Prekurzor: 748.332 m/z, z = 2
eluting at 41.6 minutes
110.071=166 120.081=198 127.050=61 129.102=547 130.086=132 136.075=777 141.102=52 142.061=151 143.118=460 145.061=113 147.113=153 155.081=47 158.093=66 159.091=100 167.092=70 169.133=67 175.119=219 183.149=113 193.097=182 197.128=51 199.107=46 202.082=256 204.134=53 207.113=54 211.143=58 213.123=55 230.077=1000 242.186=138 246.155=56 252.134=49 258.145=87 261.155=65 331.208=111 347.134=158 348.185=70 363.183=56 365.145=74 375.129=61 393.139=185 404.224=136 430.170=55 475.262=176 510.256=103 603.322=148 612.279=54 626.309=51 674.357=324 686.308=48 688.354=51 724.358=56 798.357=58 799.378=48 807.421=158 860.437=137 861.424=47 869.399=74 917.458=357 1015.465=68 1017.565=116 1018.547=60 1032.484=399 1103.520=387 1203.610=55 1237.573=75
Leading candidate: [+57.0215]-DGYADGWAQAGTAR, 0.65; D[+57.0215]GYADGWAQAGTAR, 0.05
These differ only in where the modification sits.
Ion assignments, taking the likeliest candidate:
136.075  immonium Y
145.061  a1+
158.093  y1-NH3+
159.091  immonium W
175.119  y1+
202.082  a2+
230.077  b2+
246.155  y2+
365.145  a3+
375.129  b3-H2O+
393.139  b3+
404.224  y4+
430.170  internal ADGW
475.262  y5+
603.322  y6+
674.357  y7+
860.437  y8+
917.458  y9+
1015.465  y10-NH3+
1032.484  y10+
1103.520  y11+

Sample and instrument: The sample was prepared from Escherichia coli. Protease for the digest: trypsin. Precursors were fragmented using HCD; instrument: Q Exactive.